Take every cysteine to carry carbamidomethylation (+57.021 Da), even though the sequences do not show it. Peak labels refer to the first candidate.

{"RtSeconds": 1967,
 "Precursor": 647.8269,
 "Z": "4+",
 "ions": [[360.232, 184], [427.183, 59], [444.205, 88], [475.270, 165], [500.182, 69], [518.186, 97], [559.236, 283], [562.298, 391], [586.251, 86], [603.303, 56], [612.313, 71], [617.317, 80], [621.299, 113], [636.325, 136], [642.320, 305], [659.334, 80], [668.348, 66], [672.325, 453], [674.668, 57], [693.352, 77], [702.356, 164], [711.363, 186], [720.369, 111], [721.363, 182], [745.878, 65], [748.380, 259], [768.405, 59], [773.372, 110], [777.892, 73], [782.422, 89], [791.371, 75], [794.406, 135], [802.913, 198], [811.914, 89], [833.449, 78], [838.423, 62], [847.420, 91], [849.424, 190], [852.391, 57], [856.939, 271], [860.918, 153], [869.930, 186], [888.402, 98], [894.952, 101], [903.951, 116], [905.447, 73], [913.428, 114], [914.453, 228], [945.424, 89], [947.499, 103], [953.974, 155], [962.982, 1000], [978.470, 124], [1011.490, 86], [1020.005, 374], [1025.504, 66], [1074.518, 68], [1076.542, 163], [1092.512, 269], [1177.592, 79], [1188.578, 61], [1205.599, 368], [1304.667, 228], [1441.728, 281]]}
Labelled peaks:
360.232  y3 +GKR
475.270  y4 +N(deam)
562.298  y5 +S
748.380  y6 +W
849.424  y7 +T
978.470  y8 +E
1092.512  y9 +N
1205.599  y10 +L
603.303  y10^2
1304.667  y11 +V
1441.728  y12 +H
721.363  y12^2
777.892  y13^2 +I
856.939  y15^2 +GT
914.453  y16^2 +D
962.982  y17^2 +P
642.320  y17^3
1020.005  y18^2 +N
1076.542  y19^2 +L
1188.578  y10-NH3
905.447  y16-H2O^2
953.974  y17-H2O^2
1011.490  y18-NH3^2
621.299  internal PDGTIH
Best hit: ATYTLNPDGTIHVLNETWSN(deam)GKR
Match confidence: 98%
Lower-ranked matches: none found
Mods: deamidation on N20; Elemental formula: C113H174N32O38; Mass error: +4.6 ppm; Share of listed intensity explained: 56%; Bond coverage: 16 of 22; Precursor neutral mass: 2587.278 Da; Residues whose order the peaks leave open: A1-T4, G9-T10, G21-R23

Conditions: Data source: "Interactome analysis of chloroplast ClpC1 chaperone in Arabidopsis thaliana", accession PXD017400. Sampled organism(s): Arabidopsis thaliana. Sample conditions: material: rosette leaf, StrepTactin affinity eluate. Proteolysis: trypsin. Data were collected on Q Exactive.